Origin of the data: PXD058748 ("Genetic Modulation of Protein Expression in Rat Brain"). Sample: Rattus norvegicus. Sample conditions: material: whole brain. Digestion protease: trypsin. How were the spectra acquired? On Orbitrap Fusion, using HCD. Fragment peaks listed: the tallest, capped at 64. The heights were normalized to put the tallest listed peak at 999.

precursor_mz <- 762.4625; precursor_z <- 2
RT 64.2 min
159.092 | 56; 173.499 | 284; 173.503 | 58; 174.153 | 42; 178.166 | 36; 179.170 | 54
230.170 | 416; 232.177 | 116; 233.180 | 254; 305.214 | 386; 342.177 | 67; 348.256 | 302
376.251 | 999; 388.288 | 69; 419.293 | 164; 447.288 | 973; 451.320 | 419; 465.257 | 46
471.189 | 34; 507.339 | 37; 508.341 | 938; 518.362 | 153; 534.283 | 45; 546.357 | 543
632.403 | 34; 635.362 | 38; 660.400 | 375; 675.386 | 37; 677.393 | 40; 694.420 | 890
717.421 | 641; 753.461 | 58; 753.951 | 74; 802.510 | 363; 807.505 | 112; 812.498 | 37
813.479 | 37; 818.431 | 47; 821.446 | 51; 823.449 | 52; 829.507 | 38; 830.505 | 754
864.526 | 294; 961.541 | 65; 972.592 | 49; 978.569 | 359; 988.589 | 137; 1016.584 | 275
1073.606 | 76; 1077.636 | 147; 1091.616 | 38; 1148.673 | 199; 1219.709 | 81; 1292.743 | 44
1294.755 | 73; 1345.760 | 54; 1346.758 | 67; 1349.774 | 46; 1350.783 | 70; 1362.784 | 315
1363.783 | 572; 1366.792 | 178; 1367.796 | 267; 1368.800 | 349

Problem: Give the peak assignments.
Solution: {"imm W": 159.09, "whole tag": 305.21, "int AVNG": 342.18, "a_1": 348.26, "b_1": 376.25, "a_2": 419.29, "b_2": 447.29, "y_1": 451.32, "y_2": 508.34, "a_3": 518.36, "b_3": 546.36, "a_4": 632.40, "b_4": 660.40, "y_3-NH3": 677.39, "y_3": 694.42, "b_5": 717.42, "precursor-H2O^2+": 753.46, "precursor-NH3^2+": 753.95, "a_6": 802.51, "y_4": 807.51, "b_6-H2O": 812.50, "b_6-NH3": 813.48, "b_6": 830.51, "y_5": 864.53, "y_6-NH3": 961.54, "y_6": 978.57, "a_7": 988.59, "b_7": 1016.58, "b_8": 1073.61, "y_7": 1077.64, "y_8": 1148.67}

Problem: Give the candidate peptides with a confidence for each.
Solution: (tmtpro)-AAVNGLWGK(tmtpro) [firm, 99%]

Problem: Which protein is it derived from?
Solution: Hemoglobin subunit beta-1 (Hbb, P02091), residues 10 to 18 (other genes whose proteins hold it: 1).